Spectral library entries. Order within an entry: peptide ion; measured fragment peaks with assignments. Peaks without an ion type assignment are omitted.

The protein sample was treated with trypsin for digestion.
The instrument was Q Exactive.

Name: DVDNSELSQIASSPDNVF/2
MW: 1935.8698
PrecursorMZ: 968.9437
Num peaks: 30
187.108 52 a(2)
215.103 32 b(2)
265.155 12 y(2)
300.119 11 int(SPD)
317.110 13 int(DNS)
327.130 100 int(PDN)
329.145 9 int(VDN)
329.182 12 int(LSQ)
330.129 17 b(3)
331.124 10 int(NSE)
400.219 9 int(SQIA)
414.162 25 int(SPDN)
426.199 83 int(PDNV)
444.173 15 b(4)
444.209 17 int(NSEL)
446.152 12 int(DNSE)
513.196 11 b(5)-H2O
531.205 24 b(5)
574.252 19 y(5)-NH3
591.278 62 y(5)
642.237 20 b(6)-H2O
643.219 12 b(6)-NH3
660.248 15 b(6)
678.310 21 y(6)
755.321 10 b(7)-H2O
756.304 23 b(7)-NH3
773.331 18 b(7)
860.362 9 b(8)
1083.497 10 b(10)-H2O
1101.505 15 b(10)
Probability: 99%

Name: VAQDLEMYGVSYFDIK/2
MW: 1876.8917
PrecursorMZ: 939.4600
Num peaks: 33
129.102 47 y(1)-H2O
130.087 18 y(1)-NH3
136.076 17 imm Y
143.118 31 a(2)
147.113 49 y(1)
171.113 57 b(2)
200.103 35 int(AQ)
201.123 17 int(DL-CO)
223.108 9 int(SY-CO)
229.119 50 int(DL)
243.134 30 int(LE)
244.093 79 int(QD)
251.103 18 int(SY)
260.197 79 y(2)
299.172 11 b(3)
315.130 49 int(AQD)
357.178 15 int(QDL)
358.161 34 int(DLE)
375.224 34 y(3)
414.199 38 b(4)
426.166 11 int(YFD)
428.215 14 int(AQDL)
513.199 18 int(SYFD)
522.292 48 y(4)
656.326 17 b(6)
685.357 33 y(5)
772.388 94 y(6)
871.457 18 y(7)
928.479 100 y(8)
1091.544 93 y(9)
1222.578 43 y(10)
1351.622 35 y(11)
1579.736 16 y(13)
Probability: 90%

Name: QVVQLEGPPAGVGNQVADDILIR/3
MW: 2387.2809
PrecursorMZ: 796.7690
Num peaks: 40
171.113 12 int(VA)
172.072 7 int(GN)
175.119 44 y(1)
200.140 21 a(2)
226.119 7 int(PAG)
228.134 43 b(2)
242.150 8 int(QL)
266.150 9 int(PPA)
288.203 19 y(2)
300.130 10 int(GNQ)
309.192 12 b(3)-H2O
310.176 10 b(3)-NH3
323.171 9 int(GPPA)
327.203 24 b(3)
341.218 7 int(VQL)
371.193 8 int(QLE)
399.198 6 int(VGNQ)
401.287 14 y(3)
437.250 7 b(4)-H2O
438.235 13 b(4)-NH3
455.262 11 b(4)
479.261 9 int(PPAGVG)
514.372 35 y(4)
551.318 8 b(5)-NH3
568.345 8 b(5)
629.399 27 y(5)
679.377 7 b(6)-H2O
697.387 10 b(6)
744.426 17 y(6)
754.409 23 b(7)
815.463 100 y(7)
914.532 54 y(8)
1025.564 9 y(9)-NH3
1042.590 15 y(9)
1058.561 7 b(11)-H2O
1076.573 14 b(11)
1156.629 10 y(10)
1196.627 13 y(11)-NH3
1213.655 27 y(11)
1369.736 7 y(13)
Probability: 99%